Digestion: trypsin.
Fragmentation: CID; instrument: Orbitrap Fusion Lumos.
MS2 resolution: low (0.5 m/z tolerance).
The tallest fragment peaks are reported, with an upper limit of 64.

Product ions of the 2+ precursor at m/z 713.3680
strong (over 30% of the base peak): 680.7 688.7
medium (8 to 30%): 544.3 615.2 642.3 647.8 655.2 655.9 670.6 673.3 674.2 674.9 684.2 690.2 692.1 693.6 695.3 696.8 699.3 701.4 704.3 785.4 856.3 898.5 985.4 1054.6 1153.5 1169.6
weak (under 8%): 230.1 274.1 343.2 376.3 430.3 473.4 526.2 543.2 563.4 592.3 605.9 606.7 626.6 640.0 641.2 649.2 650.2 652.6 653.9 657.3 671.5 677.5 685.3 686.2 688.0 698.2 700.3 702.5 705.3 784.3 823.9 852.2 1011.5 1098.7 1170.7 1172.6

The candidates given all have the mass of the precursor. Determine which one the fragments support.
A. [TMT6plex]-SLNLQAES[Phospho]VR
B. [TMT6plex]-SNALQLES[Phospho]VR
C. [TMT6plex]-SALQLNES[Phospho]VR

Candidate A, [TMT6plex]-SLNLQAES[Phospho]VR. Per candidate, the matched b and y ions number 8 for A, 4 for B and 4 for C.

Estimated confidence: 99%
Annotation:
274.1  y2
343.2  y3-H3PO4
430.3  b2
526.2  b3-H2O
543.2  y5-H3PO4
544.3  b3
657.3  b4
704.3  p-H2O++
784.3  y7-H3PO4
785.4  b5
856.3  b6
898.5  y8-H3PO4
985.4  b7
1011.5  y9-H3PO4
1054.6  b8-H3PO4
1153.5  b9-H3PO4